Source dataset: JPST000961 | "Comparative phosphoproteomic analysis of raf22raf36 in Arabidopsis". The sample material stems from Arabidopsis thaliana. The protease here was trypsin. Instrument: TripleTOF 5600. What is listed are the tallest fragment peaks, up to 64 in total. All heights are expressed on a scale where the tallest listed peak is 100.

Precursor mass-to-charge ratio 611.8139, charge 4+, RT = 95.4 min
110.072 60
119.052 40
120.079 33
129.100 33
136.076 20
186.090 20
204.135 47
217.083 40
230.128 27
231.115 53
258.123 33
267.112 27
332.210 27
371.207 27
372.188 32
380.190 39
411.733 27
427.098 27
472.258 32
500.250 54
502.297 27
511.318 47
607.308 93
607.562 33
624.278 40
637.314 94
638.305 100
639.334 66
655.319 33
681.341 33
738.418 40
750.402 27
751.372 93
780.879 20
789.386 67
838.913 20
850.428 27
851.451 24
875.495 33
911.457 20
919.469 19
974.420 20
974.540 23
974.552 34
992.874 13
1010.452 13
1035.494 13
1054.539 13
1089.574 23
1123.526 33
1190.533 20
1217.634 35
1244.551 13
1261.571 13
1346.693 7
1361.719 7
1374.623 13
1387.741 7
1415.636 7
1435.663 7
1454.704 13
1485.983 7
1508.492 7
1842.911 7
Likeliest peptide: QFLEHLVSEGSQDVHVHNALGK
Reliability: secure
Could also be: none close
Modified residues: none; Chemical formula: C107H166N32O34; Mass error: +0.8 ppm; Intensity explained: 60%; Precursor neutral mass: 2443.226 Da; Specificity: one end was not made by the enzyme
Marked peaks:
ion	m/z
imm(H)	110.072
imm(F)	120.079
y2	204.135
int. SE	217.083
b2-18	258.123
b3-18	371.207
b3-17	372.188
int. LEH	380.190
b4-18	500.250
y5	502.297
precursor-18^4	607.308
precursor-17^4	607.562
b5-18	637.314
b5-17	638.305
b5	655.319
y13^2	681.341
y7	738.418
b6-18	750.402
b6-17	751.372
y15-17^2	780.879
y15^2	789.386
y16^2	838.913
y8	875.495
y9	974.552
y10	1089.574
b10-17	1123.526
y11	1217.634
y13	1361.719